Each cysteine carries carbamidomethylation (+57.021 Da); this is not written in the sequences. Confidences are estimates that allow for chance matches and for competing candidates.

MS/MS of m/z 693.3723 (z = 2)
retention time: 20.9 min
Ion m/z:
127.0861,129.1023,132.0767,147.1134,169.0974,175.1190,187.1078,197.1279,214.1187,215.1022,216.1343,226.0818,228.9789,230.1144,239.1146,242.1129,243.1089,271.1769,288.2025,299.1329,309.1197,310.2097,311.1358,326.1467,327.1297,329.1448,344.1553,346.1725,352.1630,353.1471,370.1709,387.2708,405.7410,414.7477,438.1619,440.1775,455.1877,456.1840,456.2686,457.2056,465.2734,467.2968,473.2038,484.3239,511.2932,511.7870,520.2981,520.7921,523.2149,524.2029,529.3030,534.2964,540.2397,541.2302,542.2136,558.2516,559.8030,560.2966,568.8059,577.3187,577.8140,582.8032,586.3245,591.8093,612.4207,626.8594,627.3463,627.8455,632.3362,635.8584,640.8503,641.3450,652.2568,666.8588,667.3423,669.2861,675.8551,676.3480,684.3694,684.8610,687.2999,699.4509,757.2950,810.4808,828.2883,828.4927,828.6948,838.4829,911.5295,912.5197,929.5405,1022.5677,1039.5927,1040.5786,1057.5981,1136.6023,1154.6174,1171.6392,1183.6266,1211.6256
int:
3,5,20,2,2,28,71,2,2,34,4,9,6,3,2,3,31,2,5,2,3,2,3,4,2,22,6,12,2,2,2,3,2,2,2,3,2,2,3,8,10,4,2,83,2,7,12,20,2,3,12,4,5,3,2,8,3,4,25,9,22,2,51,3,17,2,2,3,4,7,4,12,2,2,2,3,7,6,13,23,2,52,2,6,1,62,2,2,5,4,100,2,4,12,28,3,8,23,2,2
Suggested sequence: unassigned
Measured neutral mass: 1384.730 Da

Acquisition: Sample conditions: organism: Metallosphaera javensis; material: whole cells; treatment: none (host monoculture). Enzymatic digestion was performed using trypsin. Fragmentation by HCD; spectra measured on Orbitrap Exploris 480.